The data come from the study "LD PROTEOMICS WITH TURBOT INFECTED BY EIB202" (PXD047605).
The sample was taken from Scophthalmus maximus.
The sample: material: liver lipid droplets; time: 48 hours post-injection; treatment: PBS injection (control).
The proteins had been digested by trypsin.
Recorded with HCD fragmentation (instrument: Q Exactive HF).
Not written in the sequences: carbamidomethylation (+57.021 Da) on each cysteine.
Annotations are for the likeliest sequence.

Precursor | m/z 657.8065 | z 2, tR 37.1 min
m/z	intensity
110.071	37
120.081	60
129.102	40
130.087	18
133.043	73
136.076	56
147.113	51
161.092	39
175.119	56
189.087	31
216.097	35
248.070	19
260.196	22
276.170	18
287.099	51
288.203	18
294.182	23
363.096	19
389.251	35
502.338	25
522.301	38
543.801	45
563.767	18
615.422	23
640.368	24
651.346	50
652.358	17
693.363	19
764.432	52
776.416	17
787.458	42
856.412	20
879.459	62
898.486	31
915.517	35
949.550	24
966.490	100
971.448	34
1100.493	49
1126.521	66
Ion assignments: y1 (175.119), y2 (288.203), y4 (522.301), y5 (651.346), y6 (764.432), y7 (879.459), y8 (966.490), y9 (1126.521), y9++ (563.767), b2 (189.087), a2 (161.092), int. CSD (363.096), imm C(cam) (133.043), imm Y (136.076)
Leading candidate: TSCSDLEAYLR (99%)
Formula: C54H87N15O21S | Calculated mass: 1313.5922 Da | Mass error: +4.8 ppm | Bonds covered: 8 of 10 | Neutral mass: 1313.598 Da | Residues whose order the peaks leave open: T1-S2, A8-Y9